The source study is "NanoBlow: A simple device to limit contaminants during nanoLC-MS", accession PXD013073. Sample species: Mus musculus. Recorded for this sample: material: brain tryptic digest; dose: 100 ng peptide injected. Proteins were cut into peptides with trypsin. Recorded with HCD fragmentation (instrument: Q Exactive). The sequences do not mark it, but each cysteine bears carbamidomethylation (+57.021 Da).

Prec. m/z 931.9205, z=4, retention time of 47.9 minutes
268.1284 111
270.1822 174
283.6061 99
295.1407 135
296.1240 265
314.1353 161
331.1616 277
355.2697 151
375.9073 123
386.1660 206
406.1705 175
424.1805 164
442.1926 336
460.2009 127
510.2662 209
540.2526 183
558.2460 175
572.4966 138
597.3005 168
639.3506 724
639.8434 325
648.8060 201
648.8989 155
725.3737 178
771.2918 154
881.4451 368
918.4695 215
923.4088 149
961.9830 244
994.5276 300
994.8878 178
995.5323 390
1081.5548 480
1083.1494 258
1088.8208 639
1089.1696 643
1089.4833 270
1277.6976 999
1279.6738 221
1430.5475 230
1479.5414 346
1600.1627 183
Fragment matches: 270.1822 [int(LGV)]; 314.1353 [b3-H2O]; 331.1616 [int(TTQ)]; 442.1926 [b4-H2O]; 460.2009 [b4]; 510.2662 [y4]; 597.3005 [y5]; 639.3506 [y12^2]; 881.4451 [y8]; 918.4695 [y18^2]; 961.9830 [y19^2]; 994.5276 [y9]; 1081.5548 [y10]; 1089.1696 [y31^3]; 1277.6976 [y12]
Suggested sequence: ETTQPETCDGHGCETVSPSN[Deamidated]SATPVSLGVQSPEHK
P(correct): 80%
Precursor neutral mass: 3723.653 Da